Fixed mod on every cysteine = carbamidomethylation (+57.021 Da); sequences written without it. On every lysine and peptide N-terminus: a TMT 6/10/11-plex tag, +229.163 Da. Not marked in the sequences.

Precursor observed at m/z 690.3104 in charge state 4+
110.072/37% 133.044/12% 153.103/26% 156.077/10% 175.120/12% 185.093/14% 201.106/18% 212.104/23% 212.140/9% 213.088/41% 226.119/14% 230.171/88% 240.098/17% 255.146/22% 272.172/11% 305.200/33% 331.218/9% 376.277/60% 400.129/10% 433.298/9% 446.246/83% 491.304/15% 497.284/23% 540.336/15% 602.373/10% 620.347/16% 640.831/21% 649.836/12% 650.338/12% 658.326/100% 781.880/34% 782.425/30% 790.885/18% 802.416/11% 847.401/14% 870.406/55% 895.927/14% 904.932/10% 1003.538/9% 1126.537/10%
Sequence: TDPDPDPMS(+79.97)GGPRPCSPSTPQPR
Posterior probability: 60%
Not ruled out: TDPDPDPMSGGPRPCS(+79.97)PSTPQPR [35%]
The fragments leave the site open.
Species: Mus musculus | Observed mass: 2757.212 Da
Annotation, assuming the first:
110.072/37% [?] 133.044/12% [imm C(cam)] 153.103/26% [?] 156.077/10% [?] 175.120/12% [y1] 185.093/14% [SP internal] 201.106/18% [?] 212.104/23% [GGP internal] 212.140/9% [?] 213.088/41% [DP internal] 226.119/14% [PQ internal] 230.171/88% [cleaved tag] 240.098/17% [?] 255.146/22% [y2-NH3] 272.172/11% [y2] 305.200/33% [?] 331.218/9% [b1] 376.277/60% [?] 400.129/10% [?] 433.298/9% [?] 446.246/83% [b2] 491.304/15% [?] 497.284/23% [y4] 540.336/15% [?] 602.373/10% [?] 620.347/16% [?] 640.831/21% [?] 649.836/12% [?] 650.338/12% [?] 658.326/100% [b4] 781.880/34% [y15-H3PO4++] 782.425/30% [y7] 790.885/18% [?] 802.416/11% [?] 847.401/14% [y16-H3PO4++] 870.406/55% [b6] 895.927/14% [y17-H3PO4++] 904.932/10% [?] 1003.538/9% [?] 1126.537/10% [y10]

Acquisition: The specimen is from Mus musculus. The sample: strain: C57BL/6J; material: pancreatic islets.